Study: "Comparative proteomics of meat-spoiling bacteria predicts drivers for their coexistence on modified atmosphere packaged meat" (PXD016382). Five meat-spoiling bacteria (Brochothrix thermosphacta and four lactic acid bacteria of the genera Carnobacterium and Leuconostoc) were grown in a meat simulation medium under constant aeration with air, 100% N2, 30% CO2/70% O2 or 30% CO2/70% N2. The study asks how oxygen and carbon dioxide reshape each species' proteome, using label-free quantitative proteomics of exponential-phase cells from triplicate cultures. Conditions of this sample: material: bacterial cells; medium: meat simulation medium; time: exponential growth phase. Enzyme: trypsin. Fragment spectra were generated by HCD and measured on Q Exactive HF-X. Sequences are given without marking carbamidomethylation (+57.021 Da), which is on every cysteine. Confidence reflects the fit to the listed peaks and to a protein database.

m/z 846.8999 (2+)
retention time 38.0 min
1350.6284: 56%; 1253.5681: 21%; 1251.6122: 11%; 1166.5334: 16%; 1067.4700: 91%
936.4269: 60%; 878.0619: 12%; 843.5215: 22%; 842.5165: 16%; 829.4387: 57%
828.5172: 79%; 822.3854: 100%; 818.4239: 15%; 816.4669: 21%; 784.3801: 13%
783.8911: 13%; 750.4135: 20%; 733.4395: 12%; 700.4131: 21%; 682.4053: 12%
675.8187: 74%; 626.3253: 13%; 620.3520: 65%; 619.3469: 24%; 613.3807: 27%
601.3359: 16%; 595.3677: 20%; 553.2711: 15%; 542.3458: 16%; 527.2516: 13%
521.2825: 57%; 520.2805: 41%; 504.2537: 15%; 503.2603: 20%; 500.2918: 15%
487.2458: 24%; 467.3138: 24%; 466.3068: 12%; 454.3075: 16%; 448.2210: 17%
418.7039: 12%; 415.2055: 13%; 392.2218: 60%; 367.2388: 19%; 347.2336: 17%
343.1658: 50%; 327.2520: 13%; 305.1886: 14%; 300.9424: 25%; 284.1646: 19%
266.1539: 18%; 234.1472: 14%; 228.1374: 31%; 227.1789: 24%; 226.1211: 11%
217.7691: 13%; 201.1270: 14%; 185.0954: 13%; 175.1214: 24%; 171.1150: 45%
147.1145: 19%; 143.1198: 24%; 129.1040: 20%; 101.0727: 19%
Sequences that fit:
- VAGDPSVMNPNYASDR, 99%
PTMs: none | Calculated monoisotopic mass: 1691.7573 Da | Share of listed intensity explained: 40% | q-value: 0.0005 | Measured neutral mass: 1691.785 Da | Cleavage: one end was not made by the enzyme
Fragment ions:
1350.6284: 56% <y12>; 1253.5681: 21% <y11>; 1251.6122: 11% <?>; 1166.5334: 16% <y10>; 1067.4700: 91% <y9>
936.4269: 60% <y8>; 878.0619: 12% <?>; 843.5215: 22% <?>; 842.5165: 16% <?>; 829.4387: 57% <?>
828.5172: 79% <?>; 822.3854: 100% <y7>; 818.4239: 15% <?>; 816.4669: 21% <?>; 784.3801: 13% <?>
783.8911: 13% <?>; 750.4135: 20% <?>; 733.4395: 12% <?>; 700.4131: 21% <?>; 682.4053: 12% <?>
675.8187: 74% <y12²⁺>; 626.3253: 13% <b7>; 620.3520: 65% <?>; 619.3469: 24% <?>; 613.3807: 27% <?>
601.3359: 16% <?>; 595.3677: 20% <?>; 553.2711: 15% <?>; 542.3458: 16% <?>; 527.2516: 13% <b6>
521.2825: 57% <?>; 520.2805: 41% <?>; 504.2537: 15% <?>; 503.2603: 20% <?>; 500.2918: 15% <?>
487.2458: 24% <?>; 467.3138: 24% <?>; 466.3068: 12% <?>; 454.3075: 16% <?>; 448.2210: 17% <y4>
418.7039: 12% <?>; 415.2055: 13% <int. PSVM>; 392.2218: 60% <?>; 367.2388: 19% <?>; 347.2336: 17% <?>
343.1658: 50% <b4>; 327.2520: 13% <?>; 305.1886: 14% <?>; 300.9424: 25% <?>; 284.1646: 19% <int. PSV>
266.1539: 18% <int. PSV-H2O>; 234.1472: 14% <?>; 228.1374: 31% <b3>; 227.1789: 24% <?>; 226.1211: 11% <?>
217.7691: 13% <?>; 201.1270: 14% <?>; 185.0954: 13% <?>; 175.1214: 24% <y1>; 171.1150: 45% <b2>
147.1145: 19% <?>; 143.1198: 24% <a2>; 129.1040: 20% <?>; 101.0727: 19% <?>